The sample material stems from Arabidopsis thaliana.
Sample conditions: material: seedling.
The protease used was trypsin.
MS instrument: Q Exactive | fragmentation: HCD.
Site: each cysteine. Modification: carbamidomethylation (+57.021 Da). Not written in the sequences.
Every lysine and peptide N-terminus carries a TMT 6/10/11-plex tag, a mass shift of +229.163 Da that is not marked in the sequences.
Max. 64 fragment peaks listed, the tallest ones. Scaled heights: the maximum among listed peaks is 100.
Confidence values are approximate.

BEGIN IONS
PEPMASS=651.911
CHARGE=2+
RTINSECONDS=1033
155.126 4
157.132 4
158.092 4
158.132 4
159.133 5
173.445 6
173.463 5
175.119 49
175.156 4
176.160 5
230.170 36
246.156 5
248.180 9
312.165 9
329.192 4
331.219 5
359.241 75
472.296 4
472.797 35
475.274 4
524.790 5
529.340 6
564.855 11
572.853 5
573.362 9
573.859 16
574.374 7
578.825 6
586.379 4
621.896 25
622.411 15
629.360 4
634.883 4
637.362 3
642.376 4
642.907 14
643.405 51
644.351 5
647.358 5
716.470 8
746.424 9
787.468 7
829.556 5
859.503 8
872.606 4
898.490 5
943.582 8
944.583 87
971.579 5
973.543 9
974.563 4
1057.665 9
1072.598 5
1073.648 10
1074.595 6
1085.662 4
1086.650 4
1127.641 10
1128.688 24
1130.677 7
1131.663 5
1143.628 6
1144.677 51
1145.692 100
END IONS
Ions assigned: y(1)+ 175.119, y(2)+ 246.156, y(3)+ 359.241, b(2)+ 716.470, b(3)+ 829.556, b(4)+ 944.583, b(4)++ 472.797, b(5)+ 1057.665, b(5)++ 529.340, b(6)++ 564.855, y(1)-NH3+ 158.092, a(1)+ 331.219, precursor-H2O++ 642.907, precursor-NH3++ 643.405, int(KLD) 586.379, intact tag 230.170
Candidate: EKLDIAR
Certainty: probable
Mods: only the fixed ones
Calculated monoisotopic mass: 1301.8073 Da
Cleavages seen: 5 of 6
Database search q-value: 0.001
Measured neutral mass: 1301.807 Da
Residues whose order the peaks leave open: E1-K2